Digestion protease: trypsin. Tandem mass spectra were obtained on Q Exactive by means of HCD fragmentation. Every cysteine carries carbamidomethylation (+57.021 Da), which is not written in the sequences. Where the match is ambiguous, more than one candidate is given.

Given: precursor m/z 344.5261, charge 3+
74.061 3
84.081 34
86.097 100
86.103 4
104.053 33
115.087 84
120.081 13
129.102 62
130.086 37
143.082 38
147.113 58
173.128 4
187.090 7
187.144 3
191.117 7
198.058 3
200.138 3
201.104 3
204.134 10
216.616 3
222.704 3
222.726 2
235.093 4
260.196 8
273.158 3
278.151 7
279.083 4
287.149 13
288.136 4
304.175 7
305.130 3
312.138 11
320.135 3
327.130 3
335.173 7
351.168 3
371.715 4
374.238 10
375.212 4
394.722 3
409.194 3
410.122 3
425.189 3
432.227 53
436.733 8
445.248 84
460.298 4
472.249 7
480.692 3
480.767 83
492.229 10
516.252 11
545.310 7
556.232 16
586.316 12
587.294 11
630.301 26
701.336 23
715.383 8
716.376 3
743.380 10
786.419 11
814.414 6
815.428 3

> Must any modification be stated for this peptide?
No, none to report.

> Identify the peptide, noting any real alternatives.
AAFRPDNLK (0.99)

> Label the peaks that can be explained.
74.061	y1++
84.081	immonium K-NH3
86.097	immonium L/I
115.087	a2
120.081	immonium F
129.102	y1-H2O
130.086	y1-NH3
143.082	b2
147.113	y1
260.196	y2
304.175	internal FR
327.130	internal PDN
371.715	y6++
374.238	y3
375.212	internal AFR
436.733	y7-NH3++
445.248	y7++
480.767	y8++
516.252	internal FRPD
586.316	y5

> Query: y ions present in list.
y1, y2, y3, y5, y6, y7 and y8.

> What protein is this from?
GH18 domain-containing protein (PSYICH_LOCUS14919, A0A9P0D8C6), residues 203 to 211.

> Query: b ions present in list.
b2.